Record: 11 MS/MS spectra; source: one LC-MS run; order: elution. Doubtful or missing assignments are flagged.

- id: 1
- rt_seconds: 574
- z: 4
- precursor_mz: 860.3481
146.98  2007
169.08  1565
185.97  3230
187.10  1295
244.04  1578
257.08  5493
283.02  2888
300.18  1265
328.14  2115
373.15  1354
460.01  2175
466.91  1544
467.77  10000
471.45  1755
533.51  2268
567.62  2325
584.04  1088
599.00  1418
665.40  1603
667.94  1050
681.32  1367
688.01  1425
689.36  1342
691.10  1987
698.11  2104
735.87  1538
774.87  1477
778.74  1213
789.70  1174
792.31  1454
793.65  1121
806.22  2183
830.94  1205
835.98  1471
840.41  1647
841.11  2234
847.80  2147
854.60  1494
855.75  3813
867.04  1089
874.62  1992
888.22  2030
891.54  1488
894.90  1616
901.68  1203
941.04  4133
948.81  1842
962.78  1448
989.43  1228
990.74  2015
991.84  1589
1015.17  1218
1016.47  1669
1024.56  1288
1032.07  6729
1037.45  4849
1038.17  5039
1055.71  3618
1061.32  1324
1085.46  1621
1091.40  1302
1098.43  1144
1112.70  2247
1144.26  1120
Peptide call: ANAAPVEKHEDNDDDQDDENSGEEEHSSPEK picked at isotope +1 (0.50) / ANAAPVEKHEDN[Deamidated]DDDQDDENSGEEEHSSPEK (0.20) / ANAAPVEKHEDNDDDQ[Deamidated]DDENSGEEEHSSPEK (0.10) / ANAAPVEKHEDNDDDQDDEN[Deamidated]SGEEEHSSPEK (0.10)
Labelled peaks, assuming the first:
- y1, 146.98
- b2, 185.97
- b3, 257.08
- b4, 328.14
- y3, 373.15
- y4, 460.01
- b16^3+, 584.04
- y12^2+, 665.40
- prec-H2O^4+, 855.75
- b18^2+, 990.74
- y27^3+, 1037.45
- y28^3+, 1061.32

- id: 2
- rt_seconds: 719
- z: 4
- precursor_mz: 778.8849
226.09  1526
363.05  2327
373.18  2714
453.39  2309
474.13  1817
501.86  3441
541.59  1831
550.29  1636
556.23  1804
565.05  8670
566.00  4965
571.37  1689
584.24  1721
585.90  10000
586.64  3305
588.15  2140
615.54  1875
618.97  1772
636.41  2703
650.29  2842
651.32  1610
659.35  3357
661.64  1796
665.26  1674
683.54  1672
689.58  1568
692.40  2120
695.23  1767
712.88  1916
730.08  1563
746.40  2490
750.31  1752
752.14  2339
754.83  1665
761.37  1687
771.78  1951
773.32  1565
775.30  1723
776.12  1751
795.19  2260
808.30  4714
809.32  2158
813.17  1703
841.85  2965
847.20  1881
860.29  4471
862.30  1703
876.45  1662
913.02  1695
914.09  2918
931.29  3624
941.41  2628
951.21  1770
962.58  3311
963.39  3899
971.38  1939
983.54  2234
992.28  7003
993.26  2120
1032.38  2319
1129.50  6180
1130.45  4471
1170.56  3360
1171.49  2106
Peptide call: NKPRPSQPPPAPPSN[Deamidated]GSGGGTPTASNANTPTR picked at isotope +1 (0.90)
Explained intensity: 44%
Labelled peaks:
- y3, 373.18
- b8^2+, 453.39
- y4, 474.13
- b9^2+, 501.86
- b10^2+, 550.29
- b11^2+, 585.90
- y5, 588.15
- y6, 659.35
- y7, 773.32
- b7, 808.30
- b7 iso1, 809.32
- y8, 860.29
- b19^2+, 913.02
- y9, 931.29
- b20^2+, 941.41
- y21^2+, 971.38
- b21^2+, 992.28
- y10, 1032.38
- y11, 1129.50
- y11 iso1, 1130.45
- b11, 1170.56
- b11 iso1, 1171.49

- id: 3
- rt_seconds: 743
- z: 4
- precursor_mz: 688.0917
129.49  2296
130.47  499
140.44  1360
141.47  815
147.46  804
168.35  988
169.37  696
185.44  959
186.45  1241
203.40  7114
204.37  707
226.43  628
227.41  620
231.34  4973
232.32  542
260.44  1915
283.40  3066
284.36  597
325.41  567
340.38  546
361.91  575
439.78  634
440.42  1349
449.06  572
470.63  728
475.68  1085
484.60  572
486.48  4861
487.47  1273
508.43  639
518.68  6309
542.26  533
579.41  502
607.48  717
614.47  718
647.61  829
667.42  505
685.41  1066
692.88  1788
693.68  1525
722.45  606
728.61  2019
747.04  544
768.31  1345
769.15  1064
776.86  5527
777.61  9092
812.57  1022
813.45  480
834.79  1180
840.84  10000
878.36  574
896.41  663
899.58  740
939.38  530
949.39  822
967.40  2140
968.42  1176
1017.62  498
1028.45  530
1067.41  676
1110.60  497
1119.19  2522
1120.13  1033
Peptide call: TEPGKPGAVDSSAPAGGNQN[Deamidated]NNAKPEIK (0.30) / TEPGKPGAVDSSAPAGGNQNNN[Deamidated]AKPEIK (0.30) / TEPGKPGAVDSSAPAGGNQNN[Deamidated]NAKPEIK (0.20) / TEPGKPGAVDSSAPAGGN[Deamidated]QNNNAKPEIK (0.10)
The site of the modification is ambiguous.
Labelled peaks, assuming the first:
- y1, 147.46
- a2, 203.40
- b2, 231.34
- y2, 260.44
- y4, 486.48
- y4 iso1, 487.47
- y15^3+, 518.68
- y16^3+, 542.26
- y5, 614.47
- b7, 667.42
- y6, 685.41
- y14^2+, 728.61
- y15^2+, 776.86
- y16^2+, 812.57
- y26^3+, 840.84
- y18^2+, 899.58
- b21-H2O^2+, 967.40
- y23^2+, 1119.19

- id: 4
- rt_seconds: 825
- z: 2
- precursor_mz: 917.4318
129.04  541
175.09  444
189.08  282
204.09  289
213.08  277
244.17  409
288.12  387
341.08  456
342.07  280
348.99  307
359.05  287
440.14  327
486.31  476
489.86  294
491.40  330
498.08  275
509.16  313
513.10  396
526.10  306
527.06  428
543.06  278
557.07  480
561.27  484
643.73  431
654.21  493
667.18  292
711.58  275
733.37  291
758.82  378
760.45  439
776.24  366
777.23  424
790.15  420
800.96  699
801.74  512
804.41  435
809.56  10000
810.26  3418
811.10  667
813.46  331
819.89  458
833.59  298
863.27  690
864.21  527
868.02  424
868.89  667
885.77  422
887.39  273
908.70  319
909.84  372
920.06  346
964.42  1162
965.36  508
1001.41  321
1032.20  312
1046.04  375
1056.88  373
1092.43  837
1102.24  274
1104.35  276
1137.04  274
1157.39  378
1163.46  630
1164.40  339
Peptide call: SEPN[Deamidated]GANAQTSSTTQALR (0.90)
Explained intensity: 44%
Labelled peaks:
- y1, 175.09
- y2, 288.12
- y3-H2O, 341.08
- y3, 359.05
- b6, 557.07
- b7-NH3, 654.21
- y7, 776.24
- y16^2+, 809.56
- y8, 863.27
- y9, 964.42
- y9 iso1, 965.36
- y10, 1092.43
- y11, 1163.46
- y11 iso1, 1164.40

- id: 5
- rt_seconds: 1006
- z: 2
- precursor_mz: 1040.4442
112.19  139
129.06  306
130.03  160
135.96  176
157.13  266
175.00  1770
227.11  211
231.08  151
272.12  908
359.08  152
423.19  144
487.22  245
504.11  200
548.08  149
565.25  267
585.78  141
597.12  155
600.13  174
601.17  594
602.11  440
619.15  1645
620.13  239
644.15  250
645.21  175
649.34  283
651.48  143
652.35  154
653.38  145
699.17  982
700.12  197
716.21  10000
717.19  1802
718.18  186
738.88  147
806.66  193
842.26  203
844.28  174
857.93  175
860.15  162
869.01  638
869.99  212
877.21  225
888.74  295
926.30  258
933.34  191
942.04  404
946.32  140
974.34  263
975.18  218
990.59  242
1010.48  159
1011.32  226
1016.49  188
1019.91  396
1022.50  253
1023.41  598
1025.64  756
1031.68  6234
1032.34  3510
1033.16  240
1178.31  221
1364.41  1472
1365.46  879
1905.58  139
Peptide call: RDSQNN[Deamidated]GSNFGYSSNFER (0.98)
Explained intensity: 73%
Labelled peaks:
- a1, 129.06
- imm. Y, 135.96
- y1-H2O, 157.13
- y1, 175.00
- b2, 272.12
- b3, 359.08
- b4, 487.22
- y4, 565.25
- b5, 601.17
- b6-NH3, 699.17
- b6-NH3 iso1, 700.12
- b6, 716.21
- b6 iso1, 717.19
- b8-H2O, 842.26
- b16^2+, 888.74
- b9, 974.34
- prec-H2O^2+, 1031.68
- prec-NH3^2+, 1032.34
- b11, 1178.31
- y12, 1364.41
- y12 iso1, 1365.46

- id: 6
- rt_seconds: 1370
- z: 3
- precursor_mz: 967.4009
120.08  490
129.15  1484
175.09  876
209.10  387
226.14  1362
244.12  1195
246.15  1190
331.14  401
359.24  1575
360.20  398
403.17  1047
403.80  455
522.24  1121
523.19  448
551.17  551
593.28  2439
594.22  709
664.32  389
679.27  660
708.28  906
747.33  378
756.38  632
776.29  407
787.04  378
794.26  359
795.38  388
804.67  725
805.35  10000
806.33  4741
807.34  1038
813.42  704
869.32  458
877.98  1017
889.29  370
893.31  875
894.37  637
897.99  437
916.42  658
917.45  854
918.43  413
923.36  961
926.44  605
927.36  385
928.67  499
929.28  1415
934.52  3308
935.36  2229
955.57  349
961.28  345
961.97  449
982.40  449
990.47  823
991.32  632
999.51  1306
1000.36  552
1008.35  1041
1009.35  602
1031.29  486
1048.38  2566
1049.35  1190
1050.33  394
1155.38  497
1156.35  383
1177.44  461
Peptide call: DKSGYKDVDFGDS[Phospho]DNENEPDAYLAR (0.95)
Explained intensity: 80%
Labelled peaks:
- imm. F, 120.08
- y1, 175.09
- b2-H2O, 226.14
- b2, 244.12
- y2, 246.15
- b3, 331.14
- y3, 359.24
- y3 iso1, 360.20
- y7^2+, 403.17
- y4, 522.24
- y4 iso1, 523.19
- b5, 551.17
- y5, 593.28
- y5 iso1, 594.22
- b12^2+, 664.32
- b6, 679.27
- y6, 708.28
- b14-H3PO4^2+, 756.38
- b7-H2O, 776.29
- b7, 794.26
- y7, 805.35
- y7 iso1, 806.33
- b15-H3PO4^2+, 813.42
- b16-H3PO4^2+, 877.98
- b8, 893.31
- b8 iso1, 894.37
- y16-H3PO4^2+, 897.99
- y8-H2O, 916.42
- y8-NH3, 917.45
- y8-NH3 iso1, 918.43
- y24^3+, 929.28
- y8, 934.52
- y8 iso1, 935.36
- y17-H3PO4^2+, 955.57
- b9-H2O, 990.47
- b18-H3PO4^2+, 999.51
- b9, 1008.35
- b9 iso1, 1009.35
- y9 or b18^2+, 1048.38
- b10, 1155.38
- b10 iso1, 1156.35
- y10, 1177.44

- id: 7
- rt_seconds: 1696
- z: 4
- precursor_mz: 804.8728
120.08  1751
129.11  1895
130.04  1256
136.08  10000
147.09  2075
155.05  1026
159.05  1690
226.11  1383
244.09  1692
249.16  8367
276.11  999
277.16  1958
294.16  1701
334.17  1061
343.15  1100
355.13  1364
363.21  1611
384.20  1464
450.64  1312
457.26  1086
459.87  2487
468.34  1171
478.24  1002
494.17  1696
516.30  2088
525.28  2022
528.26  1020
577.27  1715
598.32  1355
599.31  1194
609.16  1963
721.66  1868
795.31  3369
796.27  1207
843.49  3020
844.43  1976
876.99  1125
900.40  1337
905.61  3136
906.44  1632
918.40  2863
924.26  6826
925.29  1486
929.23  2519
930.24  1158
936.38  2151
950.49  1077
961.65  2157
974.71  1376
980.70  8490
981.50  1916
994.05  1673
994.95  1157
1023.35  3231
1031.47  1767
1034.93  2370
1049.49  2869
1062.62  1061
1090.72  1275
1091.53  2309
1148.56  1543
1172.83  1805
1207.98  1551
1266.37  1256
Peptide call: LYGPAWLAYGHSFANENEHEQAMAAYFK picked at isotope +1 (0.99)
Explained intensity: 47%
Labelled peaks:
- imm. F, 120.08
- y1-H2O, 129.11
- imm. Y, 136.08
- y1, 147.09
- imm. W, 159.05
- a2, 249.16
- y2-H2O, 276.11
- b2, 277.16
- y2, 294.16
- b3, 334.17
- y3, 457.26
- y4, 528.26
- y10^2+, 598.32
- y22^3+, 843.49
- y15^2+, 876.99
- y23^3+, 905.61
- y24^3+ or y8, 929.23
- y16^2+, 950.49
- y25^3+, 961.65
- y26^3+, 980.70
- y17^2+, 994.05
- y27^3+, 1034.93
- y18^2+, 1062.62
- y20^2+, 1172.83
- y21^2+ or b21^2+, 1207.98

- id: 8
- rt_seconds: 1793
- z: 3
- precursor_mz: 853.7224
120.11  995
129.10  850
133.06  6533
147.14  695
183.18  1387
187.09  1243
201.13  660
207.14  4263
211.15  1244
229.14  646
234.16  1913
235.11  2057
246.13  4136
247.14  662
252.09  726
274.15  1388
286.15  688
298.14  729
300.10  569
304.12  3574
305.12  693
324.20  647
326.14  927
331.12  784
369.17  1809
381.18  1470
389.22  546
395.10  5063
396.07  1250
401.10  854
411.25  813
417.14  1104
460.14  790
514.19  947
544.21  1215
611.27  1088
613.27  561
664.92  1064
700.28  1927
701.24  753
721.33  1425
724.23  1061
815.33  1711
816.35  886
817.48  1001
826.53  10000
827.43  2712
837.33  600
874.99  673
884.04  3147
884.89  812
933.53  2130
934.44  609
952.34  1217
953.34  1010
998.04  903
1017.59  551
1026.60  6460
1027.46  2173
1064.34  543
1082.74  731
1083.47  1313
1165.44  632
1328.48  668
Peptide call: SFC[Carbamidomethyl]IGEVDPIISC[Carbamidomethyl]EHN[Deamidated]GVYFSK (0.98)
Explained intensity: 55%
Labelled peaks:
- imm. F, 120.11
- y1-H2O, 129.10
- y1, 147.14
- a2, 207.14
- y2, 234.16
- b2, 235.11
- y3, 381.18
- b3, 395.10
- b3 iso1, 396.07
- y4, 544.21
- y11^2+, 664.92
- y6, 700.28
- y6 iso1, 701.24
- y12^2+, 721.33
- y7, 815.33
- y7 iso1, 816.35
- y14-H2O^2+, 817.48
- y14^2+, 826.53
- y15-H2O^2+, 874.99
- y15^2+, 884.04
- y16^2+, 933.53
- y8, 952.34
- y17^2+, 998.04
- y18-H2O^2+, 1017.59
- y18^2+, 1026.60
- y9-NH3, 1064.34
- y19^2+, 1083.47
- y11, 1328.48

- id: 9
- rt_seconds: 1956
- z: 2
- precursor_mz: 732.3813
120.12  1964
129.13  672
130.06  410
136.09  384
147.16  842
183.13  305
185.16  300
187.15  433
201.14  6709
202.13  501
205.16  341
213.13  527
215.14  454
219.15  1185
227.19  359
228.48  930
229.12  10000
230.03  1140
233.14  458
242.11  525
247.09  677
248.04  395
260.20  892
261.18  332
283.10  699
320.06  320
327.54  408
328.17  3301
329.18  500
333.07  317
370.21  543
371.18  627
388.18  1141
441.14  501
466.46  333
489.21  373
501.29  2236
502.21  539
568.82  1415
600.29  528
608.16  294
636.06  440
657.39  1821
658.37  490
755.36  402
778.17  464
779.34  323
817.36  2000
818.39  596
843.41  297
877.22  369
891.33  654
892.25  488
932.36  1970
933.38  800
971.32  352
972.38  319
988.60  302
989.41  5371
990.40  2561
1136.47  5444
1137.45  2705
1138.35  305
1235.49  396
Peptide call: DLVFGN[Deamidated]C[Carbamidomethyl]GVLQLK (0.98)
Explained intensity: 76%
Labelled peaks:
- imm. F, 120.12
- y1-H2O, 129.13
- y1, 147.16
- a2, 201.14
- b2, 229.12
- y2-H2O, 242.11
- y2, 260.20
- b3, 328.17
- y3-H2O, 370.21
- y3-NH3, 371.18
- y3, 388.18
- y4, 501.29
- y4 iso1, 502.21
- y10^2+, 568.82
- y5, 600.29
- y6, 657.39
- y6 iso1, 658.37
- y7, 817.36
- y7 iso1, 818.39
- y8, 932.36
- y8 iso1, 933.38
- y9, 989.41
- y9 iso1, 990.40
- y10, 1136.47
- y10 iso1, 1137.45
- y11, 1235.49

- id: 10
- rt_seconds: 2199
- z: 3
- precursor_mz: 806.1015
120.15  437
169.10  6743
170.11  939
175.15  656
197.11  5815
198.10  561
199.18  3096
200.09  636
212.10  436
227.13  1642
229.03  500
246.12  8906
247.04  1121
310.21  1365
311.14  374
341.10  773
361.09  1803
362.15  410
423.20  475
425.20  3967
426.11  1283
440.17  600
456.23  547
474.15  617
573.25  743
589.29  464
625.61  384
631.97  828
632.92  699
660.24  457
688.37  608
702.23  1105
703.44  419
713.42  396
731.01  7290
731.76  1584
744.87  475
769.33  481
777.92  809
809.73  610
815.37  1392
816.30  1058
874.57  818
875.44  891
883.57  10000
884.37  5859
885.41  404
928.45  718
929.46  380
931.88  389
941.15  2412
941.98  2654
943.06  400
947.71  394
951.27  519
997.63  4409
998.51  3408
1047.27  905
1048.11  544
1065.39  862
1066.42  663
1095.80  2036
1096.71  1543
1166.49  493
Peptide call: LLPVLDPNEVC[Carbamidomethyl]THLLEVLN[Deamidated]AR (0.99)
Explained intensity: 53%
Labelled peaks:
- y1, 175.15
- a2, 199.18
- b2, 227.13
- y2-NH3, 229.03
- y2, 246.12
- y3, 361.09
- y3 iso1, 362.15
- b4, 423.20
- y4-H2O, 456.23
- y4, 474.15
- y5, 573.25
- y6, 702.23
- y12^2+, 713.42
- y19^3+, 731.01
- b13^2+, 744.87
- y13^2+, 777.92
- y7, 815.37
- y15-H2O^2+, 874.57
- y15^2+, 883.57
- y8, 928.45
- y8 iso1, 929.46
- y16-H2O^2+, 931.88
- y16^2+, 941.15
- y17^2+, 997.63
- y18^2+, 1047.27
- y9, 1065.39
- y9 iso1, 1066.42
- y19^2+, 1095.80
- y10, 1166.49

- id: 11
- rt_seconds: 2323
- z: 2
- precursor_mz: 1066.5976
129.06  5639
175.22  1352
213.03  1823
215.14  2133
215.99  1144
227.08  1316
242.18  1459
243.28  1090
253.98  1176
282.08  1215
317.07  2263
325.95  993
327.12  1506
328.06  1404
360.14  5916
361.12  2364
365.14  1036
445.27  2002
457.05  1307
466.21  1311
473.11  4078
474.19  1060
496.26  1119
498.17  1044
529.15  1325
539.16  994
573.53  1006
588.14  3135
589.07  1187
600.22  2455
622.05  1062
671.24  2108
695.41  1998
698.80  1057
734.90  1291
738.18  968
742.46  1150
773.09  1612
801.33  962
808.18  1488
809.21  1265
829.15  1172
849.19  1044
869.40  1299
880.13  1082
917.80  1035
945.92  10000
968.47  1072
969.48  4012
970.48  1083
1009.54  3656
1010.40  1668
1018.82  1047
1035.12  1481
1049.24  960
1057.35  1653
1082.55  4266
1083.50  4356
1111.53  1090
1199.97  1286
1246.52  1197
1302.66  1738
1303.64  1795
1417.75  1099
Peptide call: LKPDFIDGYINLAAALVAAR picked at isotope +1 (0.99)
Explained intensity: 34%
Labelled peaks:
- b2, 242.18
- y3, 317.07
- y5, 529.15
- y6, 600.22
- y7, 671.24
- b12^2+, 695.41
- y8, 742.46
- a7, 801.33
- b8-NH3, 869.40
- y18^2+, 945.92
- y10, 969.48
- y10 iso1, 970.48
- y19^2+, 1009.54
- y11, 1082.55
- y13, 1302.66
- y14, 1417.75

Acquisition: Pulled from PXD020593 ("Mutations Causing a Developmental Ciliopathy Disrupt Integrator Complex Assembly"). Organisms in this study: Drosophila melanogaster and Homo sapiens. Sample conditions: strain: S2. The peptides result from digestion with trypsin. Instrument: Orbitrap Fusion. Fragment m/z values are accurate only to about 0.5.